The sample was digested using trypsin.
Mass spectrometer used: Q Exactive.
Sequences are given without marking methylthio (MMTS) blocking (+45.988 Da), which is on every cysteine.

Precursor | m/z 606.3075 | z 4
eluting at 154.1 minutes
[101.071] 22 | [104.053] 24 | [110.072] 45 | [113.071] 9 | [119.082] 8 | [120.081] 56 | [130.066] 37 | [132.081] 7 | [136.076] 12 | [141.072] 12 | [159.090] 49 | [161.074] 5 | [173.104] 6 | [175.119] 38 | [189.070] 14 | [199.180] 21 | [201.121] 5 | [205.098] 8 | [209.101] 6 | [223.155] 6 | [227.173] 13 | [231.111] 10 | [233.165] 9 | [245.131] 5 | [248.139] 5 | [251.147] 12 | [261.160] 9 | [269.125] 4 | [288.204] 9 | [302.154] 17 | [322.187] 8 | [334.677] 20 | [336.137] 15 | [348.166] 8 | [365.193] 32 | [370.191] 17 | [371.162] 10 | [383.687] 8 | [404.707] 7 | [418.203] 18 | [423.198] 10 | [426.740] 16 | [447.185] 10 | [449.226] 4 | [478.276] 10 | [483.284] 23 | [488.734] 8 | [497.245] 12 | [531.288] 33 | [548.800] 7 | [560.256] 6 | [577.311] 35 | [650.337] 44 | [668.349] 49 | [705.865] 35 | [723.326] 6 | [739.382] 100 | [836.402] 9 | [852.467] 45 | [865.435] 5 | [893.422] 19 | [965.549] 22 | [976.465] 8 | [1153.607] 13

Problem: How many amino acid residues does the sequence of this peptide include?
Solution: Residues: 21.

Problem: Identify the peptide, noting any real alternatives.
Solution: LNHLGDWGTQFGMLIAHLQDR
Reliability: firm, 99%

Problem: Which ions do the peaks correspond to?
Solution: 101.071 imm(Q); 104.053 imm(M); 110.072 imm(H); 120.081 imm(F); 159.090 imm(W); 161.074 internal GM-CO; 175.119 y1; 189.070 internal GM; 199.180 internal LI-CO; 205.098 internal FG; 209.101 internal AH; 227.173 internal LI; 245.131 internal ML; 302.154 internal GML; 322.187 internal IAH; 334.677 y5++; 336.137 internal FGM; 348.166 b3-NH3; 365.193 b3; 370.191 y6++; 418.203 y3; 423.198 internal HLGD; 426.740 y7++; 478.276 b4; 483.284 y8++; 488.734 b9-H2O++; 531.288 y4; 548.800 y9++; 577.311 y10++; 668.349 y5; 705.865 y12-H2O++; 739.382 y6; 836.402 b7; 852.467 y7; 865.435 a8; 893.422 b8; 965.549 y8; 976.465 b9-H2O; 1153.607 y10

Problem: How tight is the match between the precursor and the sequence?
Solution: Against the calculated m/z of 606.3076, the error is -0.1 ppm.